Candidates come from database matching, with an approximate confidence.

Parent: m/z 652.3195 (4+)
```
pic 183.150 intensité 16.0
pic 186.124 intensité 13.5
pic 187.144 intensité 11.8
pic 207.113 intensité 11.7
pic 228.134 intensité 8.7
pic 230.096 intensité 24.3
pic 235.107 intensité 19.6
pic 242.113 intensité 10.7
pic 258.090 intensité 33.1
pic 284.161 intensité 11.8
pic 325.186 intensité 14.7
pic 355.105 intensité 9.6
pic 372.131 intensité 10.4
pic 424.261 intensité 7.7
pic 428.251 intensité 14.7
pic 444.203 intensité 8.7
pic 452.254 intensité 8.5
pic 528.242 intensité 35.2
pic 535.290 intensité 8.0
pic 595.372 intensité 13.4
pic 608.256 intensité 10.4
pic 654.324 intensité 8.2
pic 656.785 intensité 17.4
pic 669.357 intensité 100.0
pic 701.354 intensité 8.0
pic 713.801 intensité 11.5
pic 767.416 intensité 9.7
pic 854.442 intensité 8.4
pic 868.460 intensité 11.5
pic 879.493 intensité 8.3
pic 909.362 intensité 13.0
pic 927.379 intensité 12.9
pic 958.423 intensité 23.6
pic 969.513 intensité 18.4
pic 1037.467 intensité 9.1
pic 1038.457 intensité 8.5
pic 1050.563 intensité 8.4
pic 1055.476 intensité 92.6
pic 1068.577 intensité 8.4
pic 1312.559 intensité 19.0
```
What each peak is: y3 +C[Carbamidomethyl]HK at 444.20 | y7 at 958.42 | y8 +P at 1055.48 | y8^2 at 528.24 | y9^2 +C[Carbamidomethyl] at 608.26 | y10 +P at 1312.56 | y10^2 at 656.79 | y11^2 +N at 713.80 | b1 +[Carbamidomethyl]-K at 186.12 | b3 +LE at 428.25 | b6 +PSG at 669.36 | b8 +PI at 879.49 | y8-H2O at 1037.47 | y8-NH3 at 1038.46 | internal IN at 228.13 | internal PC[Carbamidomethyl]-CO at 230.10 | internal PSG at 242.11 | internal PC[Carbamidomethyl] at 258.09 | internal INP at 325.19 | internal NPC[Carbamidomethyl] at 372.13 | internal PSGPI at 452.25
Possible peptides:
1. [Carbamidomethyl]-KLEPSGPISTINPC[Carbamidomethyl]PPC[Carbamidomethyl]KEC[Carbamidomethyl]HK: doubtful, 20%
2. K[Carbamidomethyl]LEPSGPISTINPC[Carbamidomethyl]PPC[Carbamidomethyl]KEC[Carbamidomethyl]HK: doubtful, 20%
3. other: tentative, 60%
Measured neutral mass: 2605.249 Da

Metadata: The digestion used trypsin. The instrument was Q Exactive, and the fragmentation method was HCD.